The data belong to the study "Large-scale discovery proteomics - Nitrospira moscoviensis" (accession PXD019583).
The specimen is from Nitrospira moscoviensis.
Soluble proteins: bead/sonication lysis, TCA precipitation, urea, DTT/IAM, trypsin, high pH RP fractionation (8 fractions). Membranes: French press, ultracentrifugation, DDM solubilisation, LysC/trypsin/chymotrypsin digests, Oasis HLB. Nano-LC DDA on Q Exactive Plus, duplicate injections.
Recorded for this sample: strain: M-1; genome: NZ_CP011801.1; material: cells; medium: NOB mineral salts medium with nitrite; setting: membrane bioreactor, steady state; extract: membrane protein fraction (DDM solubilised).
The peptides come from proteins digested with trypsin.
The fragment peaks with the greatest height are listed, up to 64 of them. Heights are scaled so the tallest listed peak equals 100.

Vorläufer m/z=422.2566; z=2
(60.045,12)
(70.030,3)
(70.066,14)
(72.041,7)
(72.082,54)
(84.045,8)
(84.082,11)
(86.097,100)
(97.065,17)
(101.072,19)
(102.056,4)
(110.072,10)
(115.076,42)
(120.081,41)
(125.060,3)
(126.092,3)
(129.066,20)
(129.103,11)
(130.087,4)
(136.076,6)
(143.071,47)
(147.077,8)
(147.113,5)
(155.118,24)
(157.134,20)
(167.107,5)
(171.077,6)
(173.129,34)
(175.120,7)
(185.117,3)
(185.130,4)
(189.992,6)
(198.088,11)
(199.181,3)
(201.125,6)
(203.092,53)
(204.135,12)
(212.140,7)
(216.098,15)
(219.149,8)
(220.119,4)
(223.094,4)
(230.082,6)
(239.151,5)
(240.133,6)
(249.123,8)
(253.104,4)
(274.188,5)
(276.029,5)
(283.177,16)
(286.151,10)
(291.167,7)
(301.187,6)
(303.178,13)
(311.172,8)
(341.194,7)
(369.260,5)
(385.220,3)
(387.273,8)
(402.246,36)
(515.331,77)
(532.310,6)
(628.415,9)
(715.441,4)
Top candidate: QSLLAGVR
Estimated confidence: low, 55%
Alternative assignments: QLSLAGVR (very low, 20%); SGLALVQR (very low, 5%)
Identified fragments (top candidate):
- immonium L/I, 86.097
- y5, 515.331
- immonium V, 72.082
- y4, 402.246
- a1, 101.072
- b2, 216.098
- immonium S, 60.045
- b2-18, 198.088
- y6, 628.415
- immonium Q-17, 84.045
- b3-18, 311.172
- y1, 175.120
- a3, 301.187
- y2, 274.188
- y7, 715.441
- y4-17, 385.220